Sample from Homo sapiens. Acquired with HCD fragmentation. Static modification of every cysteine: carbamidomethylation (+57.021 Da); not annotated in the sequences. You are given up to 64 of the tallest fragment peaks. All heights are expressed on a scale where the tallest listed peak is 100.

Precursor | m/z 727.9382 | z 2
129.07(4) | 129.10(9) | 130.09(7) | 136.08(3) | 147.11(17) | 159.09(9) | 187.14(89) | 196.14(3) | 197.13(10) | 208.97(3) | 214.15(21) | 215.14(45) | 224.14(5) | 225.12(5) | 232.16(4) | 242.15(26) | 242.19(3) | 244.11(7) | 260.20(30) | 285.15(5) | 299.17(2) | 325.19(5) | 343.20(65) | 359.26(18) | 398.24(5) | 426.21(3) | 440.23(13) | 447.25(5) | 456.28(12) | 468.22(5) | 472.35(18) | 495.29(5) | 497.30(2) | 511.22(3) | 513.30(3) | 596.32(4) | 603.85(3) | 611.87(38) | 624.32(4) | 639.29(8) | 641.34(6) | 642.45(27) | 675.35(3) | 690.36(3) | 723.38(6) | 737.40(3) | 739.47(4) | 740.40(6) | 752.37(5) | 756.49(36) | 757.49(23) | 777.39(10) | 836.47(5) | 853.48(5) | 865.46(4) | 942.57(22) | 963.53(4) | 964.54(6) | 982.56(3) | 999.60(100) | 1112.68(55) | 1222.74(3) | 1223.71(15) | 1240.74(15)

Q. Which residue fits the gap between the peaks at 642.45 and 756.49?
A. The distance between the peaks is 114.04, which fits the residue mass of asparagine (N), 114.04.

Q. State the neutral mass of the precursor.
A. Applying (m/z − 1.00728) × 2 yields 1453.862 Da.

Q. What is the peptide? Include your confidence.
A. TLQLGWNGLLVLK - confident, 99%

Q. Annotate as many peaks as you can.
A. y1 +K (147.11) | y2 +L (260.20) | y3 +V (359.26) | y4 +L (472.35) | y6 +GL (642.45) | y7 +N (756.49) | y8 +W (942.57) | y9 +G (999.60) | y10 +L (1112.68) | y11 +Q (1240.74) | b2 +TL (215.14) | b3 +Q (343.20) | b4 +L (456.28) | b5 +G (513.30) | y1-H2O (129.10) | y1-NH3 (130.09) | y2-H2O (242.19) | y7-NH3 (739.47) | y9-NH3 (982.56) | y11-NH3 (1223.71) | b2-H2O (197.13) | b3-H2O (325.19) | b5-H2O (495.29) | a2 (187.14) | int LQ-CO (214.15) | int LQ (242.15) | int GW (244.11) | int NGL (285.15) | int QLG (299.17) | int NGLL (398.24) | immonium W (159.09)